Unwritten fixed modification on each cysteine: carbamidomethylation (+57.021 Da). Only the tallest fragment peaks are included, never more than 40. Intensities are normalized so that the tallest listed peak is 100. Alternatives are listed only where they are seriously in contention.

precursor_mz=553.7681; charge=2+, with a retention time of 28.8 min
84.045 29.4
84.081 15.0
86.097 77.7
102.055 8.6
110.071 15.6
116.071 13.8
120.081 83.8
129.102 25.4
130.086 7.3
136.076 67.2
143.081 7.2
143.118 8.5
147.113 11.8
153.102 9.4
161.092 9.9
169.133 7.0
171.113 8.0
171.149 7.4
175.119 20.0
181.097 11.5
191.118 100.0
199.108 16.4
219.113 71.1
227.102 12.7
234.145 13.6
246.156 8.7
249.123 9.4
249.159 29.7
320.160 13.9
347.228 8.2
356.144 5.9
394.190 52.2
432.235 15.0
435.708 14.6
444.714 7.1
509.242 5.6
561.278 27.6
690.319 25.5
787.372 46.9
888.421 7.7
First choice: AFTPEEWAR (prob. 99%)
Modified residues: none
Calculated mass: 1105.5193 Da
Mass error: +2.2 ppm
Backbone bonds with an ion: 7 of 8
Neutral mass: 1105.522 Da
Matched peaks: 84.045 -> Imm-E-H2O; 102.055 -> Imm-E; 120.081 -> Imm-F; 171.113 -> internal-TP-CO; 175.119 -> y1; 181.097 -> internal-TP-H2O; 191.118 -> a2; 199.108 -> internal-TP; 219.113 -> b2; 227.102 -> internal-PE; 246.156 -> y2; 249.123 -> internal-FT; 320.160 -> b3; 356.144 -> internal-PEE; 394.190 -> y6++; 432.235 -> y3; 435.708 -> y7-H2O++; 444.714 -> y7++; 509.242 -> y8-H2O++; 561.278 -> y4; 690.319 -> y5; 787.372 -> y6; 888.421 -> y7

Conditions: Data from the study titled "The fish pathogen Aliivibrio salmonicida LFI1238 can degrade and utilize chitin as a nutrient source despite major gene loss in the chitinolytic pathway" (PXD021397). The origin of the sample is Aliivibrio salmonicida LFI1238. Experimental condition: strain: LFI1238; medium: minimal medium with 1% beta-chitin as sole carbon source; time: mid-exponential phase. Digestion was done with trypsin. Spectra were acquired by HCD fragmentation; the instrument was Q Exactive.